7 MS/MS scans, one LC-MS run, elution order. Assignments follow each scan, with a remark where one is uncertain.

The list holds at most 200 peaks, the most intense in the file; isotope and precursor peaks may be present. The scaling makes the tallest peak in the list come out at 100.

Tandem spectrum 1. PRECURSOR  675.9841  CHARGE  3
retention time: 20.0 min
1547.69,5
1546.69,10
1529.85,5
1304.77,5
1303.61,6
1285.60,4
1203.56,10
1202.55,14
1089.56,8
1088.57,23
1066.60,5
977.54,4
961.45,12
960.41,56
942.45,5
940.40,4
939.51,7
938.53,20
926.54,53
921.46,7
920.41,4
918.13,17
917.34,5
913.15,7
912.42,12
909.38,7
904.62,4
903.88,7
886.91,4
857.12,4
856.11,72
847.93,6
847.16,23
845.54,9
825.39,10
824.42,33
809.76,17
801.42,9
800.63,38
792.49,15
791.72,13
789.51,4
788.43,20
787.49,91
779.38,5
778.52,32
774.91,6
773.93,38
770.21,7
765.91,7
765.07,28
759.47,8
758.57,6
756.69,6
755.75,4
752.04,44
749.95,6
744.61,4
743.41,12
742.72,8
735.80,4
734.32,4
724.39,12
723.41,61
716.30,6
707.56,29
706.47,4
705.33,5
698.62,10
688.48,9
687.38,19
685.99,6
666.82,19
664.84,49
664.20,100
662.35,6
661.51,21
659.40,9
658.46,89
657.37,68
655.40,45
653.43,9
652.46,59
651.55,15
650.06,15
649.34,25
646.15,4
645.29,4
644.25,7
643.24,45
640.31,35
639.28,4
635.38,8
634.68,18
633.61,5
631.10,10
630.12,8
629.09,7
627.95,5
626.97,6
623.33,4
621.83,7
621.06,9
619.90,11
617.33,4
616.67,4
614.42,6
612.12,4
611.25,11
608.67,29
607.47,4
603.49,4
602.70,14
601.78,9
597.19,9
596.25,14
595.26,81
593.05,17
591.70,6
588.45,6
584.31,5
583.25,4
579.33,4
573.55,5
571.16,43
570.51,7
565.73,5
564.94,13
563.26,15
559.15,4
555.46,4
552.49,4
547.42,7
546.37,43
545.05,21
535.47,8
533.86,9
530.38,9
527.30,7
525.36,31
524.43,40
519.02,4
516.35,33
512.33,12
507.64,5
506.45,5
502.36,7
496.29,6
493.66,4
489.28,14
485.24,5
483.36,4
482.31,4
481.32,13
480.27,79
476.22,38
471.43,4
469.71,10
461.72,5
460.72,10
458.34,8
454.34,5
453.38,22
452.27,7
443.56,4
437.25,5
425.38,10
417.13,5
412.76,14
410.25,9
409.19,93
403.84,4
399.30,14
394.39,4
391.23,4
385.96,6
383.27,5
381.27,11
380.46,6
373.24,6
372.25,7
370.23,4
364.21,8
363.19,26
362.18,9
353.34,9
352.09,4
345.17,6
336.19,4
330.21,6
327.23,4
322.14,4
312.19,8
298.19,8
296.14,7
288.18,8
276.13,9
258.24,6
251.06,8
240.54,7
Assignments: {"409.19": "y3", "787.49": "y14++", "595.26": "y5", "480.27": "y4", "856.11": "y15++", "723.41": "y6", "652.46": "b12++", "960.41": "b9", "926.54": "b17++", "752.04": "y13++", "571.16": "y15+++", "524.43": "b5", "773.93": "b14++", "824.42": "y7", "707.56": "b13-H2O++", "765.07": "b14-H2O++", "1088.57": "b10", "453.38": "b4", "545.05": "b10++", "938.53": "y8", "687.38": "b6", "412.76": "y7++", "596.25": "y5 M+1", "1202.55": "b11", "481.32": "y4 M+1", "912.42": "y16++", "961.45": "b9 M+1", "724.39": "y6 M+1", "619.90": "y11++", "469.71": "y8++", "1203.56": "b11 M+1", "825.39": "y7 M+1", "1546.69": "b14", "410.25": "y3 M+1", "601.78": "b11++", "362.18": "y6++", "845.54": "b8", "688.48": "b6 M+1", "533.86": "y9++", "312.19": "y2", "288.18": "a3", "1089.56": "b10 M+1", "921.46": "y8-NH3", "939.51": "y8 M+1", "1303.61": "b12", "716.30": "b13++", "1547.69": "b14 M+1", "705.33": "y6-H2O", "1304.77": "b12 M+1", "454.34": "b4 M+1", "1066.60": "y9", "920.41": "y8-H2O", "391.23": "y3-H2O"}
Leading candidate: TTIHAYTGDQNTQDAPHR (99%)

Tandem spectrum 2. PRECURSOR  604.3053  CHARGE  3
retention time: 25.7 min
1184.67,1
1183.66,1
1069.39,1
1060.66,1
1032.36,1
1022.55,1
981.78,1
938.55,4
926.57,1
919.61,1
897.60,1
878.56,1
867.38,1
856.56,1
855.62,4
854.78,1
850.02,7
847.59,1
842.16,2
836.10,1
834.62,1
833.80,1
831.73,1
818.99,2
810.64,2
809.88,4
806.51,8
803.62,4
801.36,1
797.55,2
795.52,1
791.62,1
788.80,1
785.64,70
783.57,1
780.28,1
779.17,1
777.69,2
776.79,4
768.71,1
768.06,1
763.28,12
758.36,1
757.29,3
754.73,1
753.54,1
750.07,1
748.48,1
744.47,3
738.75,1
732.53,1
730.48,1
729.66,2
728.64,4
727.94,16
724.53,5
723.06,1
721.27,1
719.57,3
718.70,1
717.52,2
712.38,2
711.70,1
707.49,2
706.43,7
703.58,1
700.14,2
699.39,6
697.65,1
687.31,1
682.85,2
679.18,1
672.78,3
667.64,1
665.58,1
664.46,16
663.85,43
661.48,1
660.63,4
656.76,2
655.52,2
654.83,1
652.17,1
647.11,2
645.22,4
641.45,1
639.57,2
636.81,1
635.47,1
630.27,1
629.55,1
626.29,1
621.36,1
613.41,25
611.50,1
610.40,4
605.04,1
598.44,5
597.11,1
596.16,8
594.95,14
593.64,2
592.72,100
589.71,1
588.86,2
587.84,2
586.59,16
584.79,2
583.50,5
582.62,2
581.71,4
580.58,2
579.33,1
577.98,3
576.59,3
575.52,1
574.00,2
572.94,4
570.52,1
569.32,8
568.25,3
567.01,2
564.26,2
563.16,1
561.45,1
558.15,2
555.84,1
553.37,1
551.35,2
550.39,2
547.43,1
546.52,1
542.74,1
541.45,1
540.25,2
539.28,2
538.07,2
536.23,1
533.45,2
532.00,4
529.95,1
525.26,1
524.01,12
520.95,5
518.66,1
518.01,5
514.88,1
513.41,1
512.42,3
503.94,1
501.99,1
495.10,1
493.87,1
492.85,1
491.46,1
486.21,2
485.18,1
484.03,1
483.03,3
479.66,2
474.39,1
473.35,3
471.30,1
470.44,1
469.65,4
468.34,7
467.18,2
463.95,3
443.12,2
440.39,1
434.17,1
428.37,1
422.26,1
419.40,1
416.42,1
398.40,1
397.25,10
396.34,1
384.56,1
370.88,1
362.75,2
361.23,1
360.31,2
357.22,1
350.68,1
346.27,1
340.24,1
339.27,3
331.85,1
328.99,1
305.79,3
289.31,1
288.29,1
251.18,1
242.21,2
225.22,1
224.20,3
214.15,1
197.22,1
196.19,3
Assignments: {"592.72": "b12-H2O++", "785.64": "y14++", "663.85": "y11++", "613.41": "y10++", "727.94": "y13++", "524.01": "y14+++", "397.25": "b4-NH3", "569.32": "b6-NH3", "706.43": "y5-H2O", "699.39": "y12++", "724.53": "y5", "520.95": "y8++", "610.40": "y4", "568.25": "b6-H2O", "473.35": "y3", "224.20": "b2-H2O", "467.18": "b5-H2O", "360.31": "y2", "707.49": "y5-H2O M+1", "570.52": "b6-NH3 M+1", "398.40": "b4-NH3 M+1", "474.39": "y3 M+1", "611.50": "y4 M+1"}
Leading candidate: QIDGATGQNAMNHIK[Carbamidomethyl]R (80%); or QIDGATGQNAMNH[Carbamidomethyl]IKR (5%)

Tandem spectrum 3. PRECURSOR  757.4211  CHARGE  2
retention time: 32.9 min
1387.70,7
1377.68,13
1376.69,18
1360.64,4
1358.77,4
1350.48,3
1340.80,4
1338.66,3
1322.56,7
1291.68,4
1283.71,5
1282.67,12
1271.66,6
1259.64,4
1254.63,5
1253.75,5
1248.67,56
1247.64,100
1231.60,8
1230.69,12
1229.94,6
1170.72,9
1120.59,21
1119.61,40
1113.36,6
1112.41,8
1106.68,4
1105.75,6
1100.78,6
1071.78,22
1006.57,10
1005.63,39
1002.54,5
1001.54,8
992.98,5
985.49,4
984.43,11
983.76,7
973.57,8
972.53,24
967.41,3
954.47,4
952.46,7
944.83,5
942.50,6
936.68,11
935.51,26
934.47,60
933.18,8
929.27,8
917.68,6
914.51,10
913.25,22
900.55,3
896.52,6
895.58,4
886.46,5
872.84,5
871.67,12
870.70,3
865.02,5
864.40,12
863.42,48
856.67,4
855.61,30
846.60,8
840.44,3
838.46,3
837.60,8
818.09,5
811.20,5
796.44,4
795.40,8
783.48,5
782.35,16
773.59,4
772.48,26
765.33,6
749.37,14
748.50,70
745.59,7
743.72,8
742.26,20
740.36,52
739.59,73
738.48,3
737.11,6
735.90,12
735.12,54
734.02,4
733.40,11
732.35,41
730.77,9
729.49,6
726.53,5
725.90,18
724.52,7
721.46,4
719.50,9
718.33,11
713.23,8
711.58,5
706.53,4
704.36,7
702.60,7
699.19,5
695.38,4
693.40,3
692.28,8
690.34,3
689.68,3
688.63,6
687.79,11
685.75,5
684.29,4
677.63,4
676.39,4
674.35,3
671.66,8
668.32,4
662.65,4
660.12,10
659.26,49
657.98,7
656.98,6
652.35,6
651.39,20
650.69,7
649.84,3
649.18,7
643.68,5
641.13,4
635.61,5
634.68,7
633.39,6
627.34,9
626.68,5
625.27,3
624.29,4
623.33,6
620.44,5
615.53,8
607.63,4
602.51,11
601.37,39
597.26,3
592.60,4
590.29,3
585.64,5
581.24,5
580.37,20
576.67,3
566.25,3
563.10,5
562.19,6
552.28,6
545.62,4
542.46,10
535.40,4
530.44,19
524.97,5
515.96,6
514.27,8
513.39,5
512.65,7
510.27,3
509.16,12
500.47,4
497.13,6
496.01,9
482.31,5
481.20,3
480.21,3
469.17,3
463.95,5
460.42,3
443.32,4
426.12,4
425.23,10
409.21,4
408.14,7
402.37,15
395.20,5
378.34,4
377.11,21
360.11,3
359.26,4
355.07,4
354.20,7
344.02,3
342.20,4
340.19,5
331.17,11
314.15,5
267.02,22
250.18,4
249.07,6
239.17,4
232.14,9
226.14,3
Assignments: {"748.50": "precursor-H2O++", "659.26": "y6", "855.61": "b8", "772.48": "y7", "972.53": "y9", "1071.78": "y10", "871.67": "y8", "542.46": "b5", "425.23": "b4-H2O", "660.12": "y6 M+1", "1170.72": "y11", "615.53": "a6", "973.57": "y9 M+1", "837.60": "b8-H2O", "724.52": "b7-H2O", "872.84": "y8 M+1", "1253.75": "y12-H2O", "443.32": "b4", "856.67": "b8 M+1", "773.59": "y7 M+1", "426.12": "b4-H2O M+1", "226.14": "b2-NH3"}
Leading candidate: GK[Carbamidomethyl]TVVTVLPSNGER (35%); or [Carbamidomethyl]-GKTVVTVLPSNGER (30%)

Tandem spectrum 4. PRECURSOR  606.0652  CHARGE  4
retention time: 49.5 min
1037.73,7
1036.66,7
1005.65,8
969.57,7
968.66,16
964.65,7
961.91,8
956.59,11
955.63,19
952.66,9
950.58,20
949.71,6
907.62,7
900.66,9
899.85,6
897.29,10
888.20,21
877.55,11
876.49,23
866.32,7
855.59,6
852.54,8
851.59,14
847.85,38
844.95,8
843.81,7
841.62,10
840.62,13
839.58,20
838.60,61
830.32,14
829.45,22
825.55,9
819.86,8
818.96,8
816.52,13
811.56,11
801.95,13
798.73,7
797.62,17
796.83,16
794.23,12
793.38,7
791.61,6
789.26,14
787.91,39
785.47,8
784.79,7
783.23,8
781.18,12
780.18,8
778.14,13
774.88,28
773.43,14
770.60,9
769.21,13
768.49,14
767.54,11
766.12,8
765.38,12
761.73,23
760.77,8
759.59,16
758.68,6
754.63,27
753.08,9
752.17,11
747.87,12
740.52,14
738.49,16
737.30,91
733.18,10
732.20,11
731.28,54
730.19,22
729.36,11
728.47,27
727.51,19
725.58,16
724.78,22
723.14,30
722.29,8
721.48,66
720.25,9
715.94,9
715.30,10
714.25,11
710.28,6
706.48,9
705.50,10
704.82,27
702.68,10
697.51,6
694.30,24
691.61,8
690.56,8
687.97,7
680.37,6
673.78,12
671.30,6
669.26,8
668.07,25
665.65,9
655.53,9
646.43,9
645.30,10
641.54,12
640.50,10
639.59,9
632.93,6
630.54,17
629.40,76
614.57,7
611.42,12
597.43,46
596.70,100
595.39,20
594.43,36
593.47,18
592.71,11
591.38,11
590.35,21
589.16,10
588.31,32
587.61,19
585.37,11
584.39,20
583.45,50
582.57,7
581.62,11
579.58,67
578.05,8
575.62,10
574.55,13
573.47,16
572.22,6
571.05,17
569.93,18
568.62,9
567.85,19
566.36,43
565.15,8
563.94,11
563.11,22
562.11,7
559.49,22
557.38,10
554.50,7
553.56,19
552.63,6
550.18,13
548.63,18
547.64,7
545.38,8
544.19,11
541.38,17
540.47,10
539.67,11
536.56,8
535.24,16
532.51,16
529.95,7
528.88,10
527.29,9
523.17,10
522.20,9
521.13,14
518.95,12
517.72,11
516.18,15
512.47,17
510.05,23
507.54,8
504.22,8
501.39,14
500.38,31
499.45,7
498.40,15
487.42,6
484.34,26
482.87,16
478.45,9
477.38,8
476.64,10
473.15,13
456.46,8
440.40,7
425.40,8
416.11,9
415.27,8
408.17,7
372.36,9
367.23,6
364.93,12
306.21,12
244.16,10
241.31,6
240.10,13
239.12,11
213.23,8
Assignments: {"629.40": "y5", "838.60": "b14-H2O++", "583.45": "b9++", "787.91": "b13-H2O++", "847.85": "b14++", "500.38": "y4", "728.47": "y6", "876.49": "b7", "829.45": "y7", "630.54": "y5 M+1", "830.32": "y7 M+1", "501.39": "y4 M+1", "877.55": "b7 M+1", "729.36": "y6 M+1", "244.16": "y2", "372.36": "y3", "900.66": "y8", "527.29": "b4"}
Leading candidate: [Carbamidomethyl]-VLEKYADEC[Carbamidomethyl]KDIATVEQKPK (35%); or VLEK[Carbamidomethyl]YADEC[Carbamidomethyl]KDIATVEQKPK (20%); or VLE[Carbamidomethyl]KYADEC[Carbamidomethyl]KDIATVEQKPK (5%)

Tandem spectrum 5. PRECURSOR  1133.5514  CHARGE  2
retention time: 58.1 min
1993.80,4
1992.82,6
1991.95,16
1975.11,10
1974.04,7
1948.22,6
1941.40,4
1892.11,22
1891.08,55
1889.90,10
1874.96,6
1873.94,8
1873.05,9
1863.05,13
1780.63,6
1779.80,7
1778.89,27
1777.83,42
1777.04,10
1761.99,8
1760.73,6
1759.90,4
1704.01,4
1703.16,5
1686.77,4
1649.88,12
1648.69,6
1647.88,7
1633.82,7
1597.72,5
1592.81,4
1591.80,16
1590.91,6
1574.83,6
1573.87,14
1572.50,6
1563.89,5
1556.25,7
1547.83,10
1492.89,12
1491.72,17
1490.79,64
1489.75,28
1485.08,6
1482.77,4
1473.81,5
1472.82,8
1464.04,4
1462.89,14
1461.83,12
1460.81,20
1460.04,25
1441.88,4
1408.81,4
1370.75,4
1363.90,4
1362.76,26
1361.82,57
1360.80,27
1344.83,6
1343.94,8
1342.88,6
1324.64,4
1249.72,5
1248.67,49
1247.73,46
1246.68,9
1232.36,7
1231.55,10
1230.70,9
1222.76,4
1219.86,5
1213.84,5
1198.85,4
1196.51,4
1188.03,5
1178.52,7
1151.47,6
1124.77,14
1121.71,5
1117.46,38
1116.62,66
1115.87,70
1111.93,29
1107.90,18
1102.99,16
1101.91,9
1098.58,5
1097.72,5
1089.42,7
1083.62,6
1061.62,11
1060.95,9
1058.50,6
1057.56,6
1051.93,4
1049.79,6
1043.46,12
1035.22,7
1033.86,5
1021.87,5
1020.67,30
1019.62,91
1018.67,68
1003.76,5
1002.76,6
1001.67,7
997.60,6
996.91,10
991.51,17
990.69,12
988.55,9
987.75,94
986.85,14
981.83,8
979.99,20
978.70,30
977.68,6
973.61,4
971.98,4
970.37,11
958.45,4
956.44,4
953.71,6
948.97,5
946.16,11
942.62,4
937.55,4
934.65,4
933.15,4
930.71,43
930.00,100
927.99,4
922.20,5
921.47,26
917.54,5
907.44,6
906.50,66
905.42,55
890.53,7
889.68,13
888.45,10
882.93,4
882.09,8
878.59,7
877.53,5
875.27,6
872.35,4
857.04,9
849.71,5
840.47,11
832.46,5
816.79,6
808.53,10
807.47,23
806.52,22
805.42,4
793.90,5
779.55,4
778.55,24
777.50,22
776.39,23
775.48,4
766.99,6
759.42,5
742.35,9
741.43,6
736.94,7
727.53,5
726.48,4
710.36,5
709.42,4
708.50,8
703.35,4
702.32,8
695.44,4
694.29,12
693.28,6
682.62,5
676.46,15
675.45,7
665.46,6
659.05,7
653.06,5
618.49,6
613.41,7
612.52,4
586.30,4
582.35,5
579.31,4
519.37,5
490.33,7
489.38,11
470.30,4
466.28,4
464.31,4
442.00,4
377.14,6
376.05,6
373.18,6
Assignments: none made
Leading candidate: none found

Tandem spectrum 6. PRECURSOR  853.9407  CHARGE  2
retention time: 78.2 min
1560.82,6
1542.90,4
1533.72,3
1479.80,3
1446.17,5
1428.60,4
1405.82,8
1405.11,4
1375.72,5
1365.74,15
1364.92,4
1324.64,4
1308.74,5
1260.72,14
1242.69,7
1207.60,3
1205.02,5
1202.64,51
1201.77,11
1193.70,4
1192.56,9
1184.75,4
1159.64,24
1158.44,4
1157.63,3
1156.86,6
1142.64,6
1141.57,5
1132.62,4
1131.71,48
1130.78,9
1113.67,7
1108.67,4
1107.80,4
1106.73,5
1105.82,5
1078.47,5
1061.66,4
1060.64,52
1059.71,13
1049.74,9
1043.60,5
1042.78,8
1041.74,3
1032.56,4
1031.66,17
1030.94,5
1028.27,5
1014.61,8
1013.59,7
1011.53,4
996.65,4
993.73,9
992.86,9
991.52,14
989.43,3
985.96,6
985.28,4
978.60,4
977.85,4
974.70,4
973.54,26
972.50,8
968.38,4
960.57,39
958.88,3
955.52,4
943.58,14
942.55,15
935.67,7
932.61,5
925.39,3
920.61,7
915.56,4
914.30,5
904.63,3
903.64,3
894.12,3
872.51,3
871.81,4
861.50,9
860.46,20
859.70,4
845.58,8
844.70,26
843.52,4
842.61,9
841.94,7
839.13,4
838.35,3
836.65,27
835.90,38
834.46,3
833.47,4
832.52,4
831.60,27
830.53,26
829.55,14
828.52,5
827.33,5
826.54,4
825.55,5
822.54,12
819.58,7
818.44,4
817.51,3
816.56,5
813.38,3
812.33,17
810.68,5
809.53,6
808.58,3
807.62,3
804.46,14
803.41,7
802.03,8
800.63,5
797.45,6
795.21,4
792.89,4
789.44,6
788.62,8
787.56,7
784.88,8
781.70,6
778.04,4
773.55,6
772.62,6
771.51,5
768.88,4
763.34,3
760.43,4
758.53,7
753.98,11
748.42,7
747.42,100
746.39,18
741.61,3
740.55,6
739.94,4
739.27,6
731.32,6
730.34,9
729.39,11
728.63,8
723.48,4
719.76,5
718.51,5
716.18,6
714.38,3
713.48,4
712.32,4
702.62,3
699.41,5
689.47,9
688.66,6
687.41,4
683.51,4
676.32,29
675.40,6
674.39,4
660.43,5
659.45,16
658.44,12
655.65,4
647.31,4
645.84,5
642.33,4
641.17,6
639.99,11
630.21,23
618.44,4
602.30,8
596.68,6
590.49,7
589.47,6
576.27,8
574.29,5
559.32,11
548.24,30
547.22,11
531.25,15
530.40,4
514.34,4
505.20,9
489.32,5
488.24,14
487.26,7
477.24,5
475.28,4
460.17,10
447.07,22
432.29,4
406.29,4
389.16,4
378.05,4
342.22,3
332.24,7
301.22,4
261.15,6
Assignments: {"747.42": "y7", "1060.64": "y10", "1202.64": "y12", "1131.71": "y11", "960.57": "b10", "548.24": "y5", "676.32": "y6", "830.53": "b9-NH3", "973.54": "y9", "1159.64": "b12", "860.46": "y8", "1031.66": "b11", "531.25": "y5-NH3", "1365.74": "y13", "942.55": "b10-H2O", "488.24": "b5-NH3", "829.55": "b9-H2O", "804.46": "y16++", "1260.72": "b13", "658.44": "y6-H2O", "559.32": "b6-NH3", "729.39": "y7-H2O", "861.50": "y8 M+1", "505.20": "b5", "1014.61": "b11-NH3", "576.27": "b6", "332.24": "y3", "748.42": "y7 M+1", "1013.59": "b11-H2O", "1242.69": "b13-H2O", "1142.64": "b12-NH3", "1560.82": "b16", "261.15": "y2", "1375.72": "b14", "489.32": "b5-NH3 M+1", "477.24": "a5", "1061.66": "y10 M+1", "647.31": "b7", "1132.62": "y11 M+1", "1032.56": "b11 M+1", "955.52": "y9-H2O", "974.70": "y9 M+1", "1479.80": "y14", "342.22": "b4"}
Leading candidate: VAGNYAASLLAQTN[Deamidated]ANK (80%); or VAGNYAASLLAQTNAN[Deamidated]K (20%)
Taxon: Staphylococcus aureus

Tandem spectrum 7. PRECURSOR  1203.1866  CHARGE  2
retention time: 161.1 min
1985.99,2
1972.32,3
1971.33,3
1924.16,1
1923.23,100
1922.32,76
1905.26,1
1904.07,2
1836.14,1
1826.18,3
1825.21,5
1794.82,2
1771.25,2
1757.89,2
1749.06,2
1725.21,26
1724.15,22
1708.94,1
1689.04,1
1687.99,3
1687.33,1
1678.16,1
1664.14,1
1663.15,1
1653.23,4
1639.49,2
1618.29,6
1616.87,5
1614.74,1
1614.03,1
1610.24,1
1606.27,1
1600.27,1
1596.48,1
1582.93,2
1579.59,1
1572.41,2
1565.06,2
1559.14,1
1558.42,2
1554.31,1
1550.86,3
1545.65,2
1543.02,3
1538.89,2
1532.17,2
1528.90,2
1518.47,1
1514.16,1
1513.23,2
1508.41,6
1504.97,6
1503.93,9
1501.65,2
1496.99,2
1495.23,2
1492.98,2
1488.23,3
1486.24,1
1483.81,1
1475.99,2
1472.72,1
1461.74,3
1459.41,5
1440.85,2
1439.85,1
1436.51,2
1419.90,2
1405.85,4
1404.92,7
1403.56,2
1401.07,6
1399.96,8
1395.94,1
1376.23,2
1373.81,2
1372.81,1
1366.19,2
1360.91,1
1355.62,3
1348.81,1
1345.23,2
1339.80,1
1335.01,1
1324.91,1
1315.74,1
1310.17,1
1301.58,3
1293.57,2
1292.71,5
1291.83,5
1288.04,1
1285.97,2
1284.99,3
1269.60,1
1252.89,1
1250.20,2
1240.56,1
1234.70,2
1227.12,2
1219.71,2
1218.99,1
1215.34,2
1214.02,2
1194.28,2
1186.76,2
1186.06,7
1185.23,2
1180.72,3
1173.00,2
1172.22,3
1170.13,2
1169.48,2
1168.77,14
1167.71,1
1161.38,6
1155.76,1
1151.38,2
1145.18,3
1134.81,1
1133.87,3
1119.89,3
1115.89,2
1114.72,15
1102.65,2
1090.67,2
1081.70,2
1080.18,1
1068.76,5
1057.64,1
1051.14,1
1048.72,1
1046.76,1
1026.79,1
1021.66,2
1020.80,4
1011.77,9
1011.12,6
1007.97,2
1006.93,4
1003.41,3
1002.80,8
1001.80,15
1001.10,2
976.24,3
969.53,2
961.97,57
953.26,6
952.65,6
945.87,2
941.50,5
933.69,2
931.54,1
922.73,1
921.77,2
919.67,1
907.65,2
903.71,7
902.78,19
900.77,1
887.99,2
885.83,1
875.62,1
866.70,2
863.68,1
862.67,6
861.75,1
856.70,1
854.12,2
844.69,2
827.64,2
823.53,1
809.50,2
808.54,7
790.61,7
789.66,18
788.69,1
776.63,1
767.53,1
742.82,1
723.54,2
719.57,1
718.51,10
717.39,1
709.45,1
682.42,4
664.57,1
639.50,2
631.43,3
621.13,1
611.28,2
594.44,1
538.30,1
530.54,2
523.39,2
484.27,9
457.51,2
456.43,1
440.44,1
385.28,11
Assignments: {"1923.23": "y18 M+1", "1922.32": "y18", "961.97": "y18++", "1725.21": "y16 M+1", "1724.15": "y16", "902.78": "y8", "789.66": "y7", "1001.80": "y9", "1114.72": "y10", "385.28": "b3", "718.51": "y6", "484.27": "b4", "1503.93": "b14", "1002.80": "y9 M+1", "1399.96": "y13", "1404.92": "b13", "903.71": "y8 M+1", "790.61": "y7 M+1", "1504.97": "b14 M+1", "862.67": "y16++", "1401.07": "y13 M+1", "1825.21": "y17", "1291.83": "b12", "1292.71": "b12 M+1", "1068.76": "y20++", "682.42": "b6", "1405.85": "b13 M+1", "1687.99": "b16", "1284.99": "y12", "1826.18": "y17 M+1", "1971.33": "b19-H2O", "631.43": "y5", "1115.89": "y10 M+1", "1214.02": "y11", "1475.99": "a14", "1285.97": "y12 M+1", "1689.04": "b16 M+1", "719.57": "y6 M+1"}
Leading candidate: [Carbamidomethyl]-VIDVPTPNIDAVIVIASTILER (75%)

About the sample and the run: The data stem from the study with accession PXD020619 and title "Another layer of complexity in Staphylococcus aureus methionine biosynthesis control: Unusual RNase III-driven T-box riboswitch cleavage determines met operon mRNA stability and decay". This one is from Staphylococcus aureus subsp. aureus str. Newman. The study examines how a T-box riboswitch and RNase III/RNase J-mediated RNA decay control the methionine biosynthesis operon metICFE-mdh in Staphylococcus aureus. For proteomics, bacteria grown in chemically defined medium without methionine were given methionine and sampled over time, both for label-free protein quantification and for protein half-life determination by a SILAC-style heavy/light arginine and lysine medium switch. Sample conditions: strain: Newman; material: cells; medium: chemically defined medium without methionine; treatment: methionine addition after methionine deprivation; dose: 10 mM methionine; time: 240 min after methionine addition; method: Orbitrap Elite, label-free. Cleaved with trypsin. The data were collected using CID fragmentation. Expect fragment mass errors of up to 0.5 m/z.